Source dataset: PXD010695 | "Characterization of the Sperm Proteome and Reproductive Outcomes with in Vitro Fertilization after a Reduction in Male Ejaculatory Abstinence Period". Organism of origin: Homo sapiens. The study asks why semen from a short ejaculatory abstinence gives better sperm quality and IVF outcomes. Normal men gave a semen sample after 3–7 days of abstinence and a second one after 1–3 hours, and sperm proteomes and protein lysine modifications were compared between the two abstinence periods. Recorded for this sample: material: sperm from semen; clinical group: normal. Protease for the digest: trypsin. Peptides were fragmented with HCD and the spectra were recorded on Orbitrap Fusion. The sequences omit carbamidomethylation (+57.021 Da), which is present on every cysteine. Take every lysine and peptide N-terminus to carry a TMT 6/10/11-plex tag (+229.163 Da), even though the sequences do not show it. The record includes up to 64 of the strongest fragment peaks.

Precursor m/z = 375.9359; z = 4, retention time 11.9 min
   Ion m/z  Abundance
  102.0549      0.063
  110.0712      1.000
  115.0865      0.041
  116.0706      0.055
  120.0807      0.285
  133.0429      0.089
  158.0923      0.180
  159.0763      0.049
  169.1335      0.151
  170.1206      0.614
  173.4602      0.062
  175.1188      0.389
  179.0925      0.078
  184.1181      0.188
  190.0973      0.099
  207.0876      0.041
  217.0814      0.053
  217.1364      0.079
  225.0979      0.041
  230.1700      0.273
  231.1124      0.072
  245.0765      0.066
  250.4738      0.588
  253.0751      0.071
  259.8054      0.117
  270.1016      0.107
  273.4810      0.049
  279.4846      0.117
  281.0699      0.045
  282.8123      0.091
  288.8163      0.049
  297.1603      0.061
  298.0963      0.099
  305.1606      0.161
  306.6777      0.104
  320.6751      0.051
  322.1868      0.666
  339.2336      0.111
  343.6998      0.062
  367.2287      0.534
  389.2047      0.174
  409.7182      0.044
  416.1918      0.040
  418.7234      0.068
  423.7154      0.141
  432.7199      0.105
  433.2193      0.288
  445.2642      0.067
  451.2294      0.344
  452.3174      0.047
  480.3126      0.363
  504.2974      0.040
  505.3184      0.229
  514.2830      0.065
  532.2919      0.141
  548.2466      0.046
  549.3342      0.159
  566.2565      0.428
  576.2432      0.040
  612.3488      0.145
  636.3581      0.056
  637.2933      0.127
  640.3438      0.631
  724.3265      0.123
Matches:
1. HLCHSADEFR (0.99)
Elemental formula: C61[13C]4H98N19[15N]O19S; Calculated monoisotopic mass: 1499.7142 Da; Error: +0.2 ppm; Cleavages seen: 9 of 9; Protein's organism: Homo sapiens; Measured neutral mass: 1499.714 Da
Fragment annotation: 175.1188 y1, 322.1868 y2, 451.2294 y3, 566.2565 y4, 637.2933 y5, 724.3265 y6, 367.2287 b1, 184.1181 b1++, 480.3126 b2, 640.3438 b3, 320.6751 b3++, 389.2047 b4++, 259.8054 b4+++, 432.7199 b5++, 288.8163 b5+++, 158.0923 y1-NH3, 305.1606 y2-NH3, 433.2193 y3-H2O, 548.2466 y4-H2O, 423.7154 b5-H2O++, 339.2336 a1, 452.3174 a2, 612.3488 a3, 159.0763 internal SA, 207.0876 internal HS-H2O, 217.0814 internal DE-CO, 225.0979 internal HS, 245.0765 internal DE, 270.1016 internal CH-CO, 298.0963 internal CH, 102.0549 imm E, 110.0712 imm H, 120.0807 imm F, 133.0429 imm C(cam), 230.1700 intact tag